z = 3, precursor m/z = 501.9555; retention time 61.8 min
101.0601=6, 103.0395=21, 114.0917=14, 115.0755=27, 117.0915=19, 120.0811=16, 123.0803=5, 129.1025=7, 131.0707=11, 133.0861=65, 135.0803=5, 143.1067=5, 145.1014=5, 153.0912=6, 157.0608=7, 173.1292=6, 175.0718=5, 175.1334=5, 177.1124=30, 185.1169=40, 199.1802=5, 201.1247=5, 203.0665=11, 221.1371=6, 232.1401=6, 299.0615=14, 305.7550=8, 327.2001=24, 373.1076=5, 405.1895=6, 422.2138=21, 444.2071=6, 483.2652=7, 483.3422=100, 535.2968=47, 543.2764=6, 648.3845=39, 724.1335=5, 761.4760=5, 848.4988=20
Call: SDLGAVISLLLW(+3.99)GR, 90%
PTMs: oxidation to kynurenine on W12
Chemical formula: C68H114N18O20
Mass error: -0.7 ppm
Backbone bonds with an ion: 9 of 13
Source protein: Haptoglobin-related protein (HPR, P00739)
Protein positions: 2-15
Species: Homo sapiens
Precursor neutral mass: 1502.845 Da
Labelled peaks: a2 175.0718; b2 203.0665; y2 232.1401; y3-NH3 405.1895; y3 422.2138; b5 444.2071; y4 535.2968; b6 543.2764; y5 648.3845; y6 761.4760; y7 848.4988

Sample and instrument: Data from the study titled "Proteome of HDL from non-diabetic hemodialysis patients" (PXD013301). The sample material stems from Homo sapiens. The sample: material: HDL from plasma; clinical group: healthy control (potential kidney donor). Peptides were generated by digestion with trypsin. The mass spectrometer used for acquisition was Q Exactive.